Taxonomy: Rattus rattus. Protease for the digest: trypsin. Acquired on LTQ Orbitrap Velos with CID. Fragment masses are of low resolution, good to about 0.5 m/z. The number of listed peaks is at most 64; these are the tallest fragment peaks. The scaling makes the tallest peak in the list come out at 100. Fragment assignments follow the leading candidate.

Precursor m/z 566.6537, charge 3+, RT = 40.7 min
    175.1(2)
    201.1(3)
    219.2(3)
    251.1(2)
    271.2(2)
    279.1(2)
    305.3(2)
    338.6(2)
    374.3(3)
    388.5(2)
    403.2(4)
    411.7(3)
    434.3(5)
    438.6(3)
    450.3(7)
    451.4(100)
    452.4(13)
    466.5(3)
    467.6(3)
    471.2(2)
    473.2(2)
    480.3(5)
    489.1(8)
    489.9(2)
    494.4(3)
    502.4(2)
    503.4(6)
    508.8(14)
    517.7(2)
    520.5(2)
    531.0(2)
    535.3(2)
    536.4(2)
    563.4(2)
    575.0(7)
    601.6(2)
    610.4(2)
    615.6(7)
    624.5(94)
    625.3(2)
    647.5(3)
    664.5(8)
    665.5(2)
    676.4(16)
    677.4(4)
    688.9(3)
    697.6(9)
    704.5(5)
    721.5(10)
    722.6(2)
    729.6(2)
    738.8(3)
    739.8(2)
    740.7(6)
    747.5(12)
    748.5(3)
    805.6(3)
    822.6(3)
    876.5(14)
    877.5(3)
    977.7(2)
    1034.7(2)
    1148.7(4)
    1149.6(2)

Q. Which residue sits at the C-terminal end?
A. Lysine [K].

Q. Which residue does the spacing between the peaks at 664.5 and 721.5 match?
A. The gap is 57.0, which matches glycine (G), residue mass 57.0.

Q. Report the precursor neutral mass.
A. The expression (m/z − 1.00728) × 3 evaluates to 1696.939 Da.

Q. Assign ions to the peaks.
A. 451.4 (y(1) +K[iTRAQ8plex]) | 664.5 (y(3) +NV) | 721.5 (y(4) +G) | 822.6 (y(5) +T) | 563.4 (b(2) +[iTRAQ8plex]-EE) | 676.4 (b(3) +I) | 747.5 (b(4) +A) | 876.5 (b(5) +E) | 977.7 (b(6) +T) | 489.1 (b(6)++) | 1148.7 (b(8) +GN) | 575.0 (b(8)++) | 624.5 (b(9)++ +V) | 647.5 (y(3)-NH3) | 704.5 (y(4)-NH3) | 805.6 (y(5)-NH3) | 480.3 (b(6)-H2O++) | 508.8 (b(7)-H2O++) | 452.4 (y(1) iso1) | 665.5 (y(3) iso1) | 677.4 (b(3) iso1) | 722.6 (y(4) iso1) | 748.5 (b(4) iso1) | 877.5 (b(5) iso1) | 1149.6 (b(8) iso1)

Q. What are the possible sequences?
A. [iTRAQ8plex]-EEIAETGNVK[iTRAQ8plex]
Confidence in the match: 99%

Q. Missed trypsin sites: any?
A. No missed cleavages.

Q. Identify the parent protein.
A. ATP-binding cassette sub-family C member 3 (Abcc3, O88563, Rattus norvegicus), residues 941 to 950.

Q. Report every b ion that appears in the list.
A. b2, b3, b4, b5, b6, b8 and b9.

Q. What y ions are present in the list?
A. y1, y3, y4 and y5.